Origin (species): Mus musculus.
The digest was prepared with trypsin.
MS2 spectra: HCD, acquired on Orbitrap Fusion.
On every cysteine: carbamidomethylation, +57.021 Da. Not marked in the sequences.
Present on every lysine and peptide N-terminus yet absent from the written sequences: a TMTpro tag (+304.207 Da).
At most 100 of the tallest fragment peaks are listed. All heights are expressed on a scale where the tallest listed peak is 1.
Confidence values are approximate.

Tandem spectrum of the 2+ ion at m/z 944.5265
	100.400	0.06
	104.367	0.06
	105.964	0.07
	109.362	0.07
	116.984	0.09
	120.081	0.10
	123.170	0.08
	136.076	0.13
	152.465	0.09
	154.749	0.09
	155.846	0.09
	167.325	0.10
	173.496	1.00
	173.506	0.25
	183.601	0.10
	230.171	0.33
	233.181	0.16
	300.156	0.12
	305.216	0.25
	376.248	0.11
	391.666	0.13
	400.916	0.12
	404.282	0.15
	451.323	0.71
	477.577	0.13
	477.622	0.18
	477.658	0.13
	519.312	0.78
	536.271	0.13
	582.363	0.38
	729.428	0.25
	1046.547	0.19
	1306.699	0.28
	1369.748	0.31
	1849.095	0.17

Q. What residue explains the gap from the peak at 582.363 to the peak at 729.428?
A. The distance between the peaks is 147.065, which fits the residue mass of phenylalanine (F), 147.068.

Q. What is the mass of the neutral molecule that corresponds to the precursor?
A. Multiplying (m/z − 1.00728) by 2 gives a neutral mass of 1887.038 Da.

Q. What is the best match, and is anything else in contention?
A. VDPTSQNLFMK (confidence 0.99)

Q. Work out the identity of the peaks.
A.
451.32,y1 +K
582.36,y2 +M
729.43,y3 +F
1369.75,y9
404.28,b1 +V
519.31,b2 +D
1046.55,b7
1306.70,b9 +LF
120.08,imm(F)
305.22,tag ion

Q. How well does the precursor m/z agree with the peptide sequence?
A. The mass error is -1.9 ppm, as the calculated m/z is 944.5283.

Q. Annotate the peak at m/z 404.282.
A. m/z 404.282 is b1: the first residue (V), charge 1+.

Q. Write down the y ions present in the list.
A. y1, y2, y3 and y9.

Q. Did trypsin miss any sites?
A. Count: 0.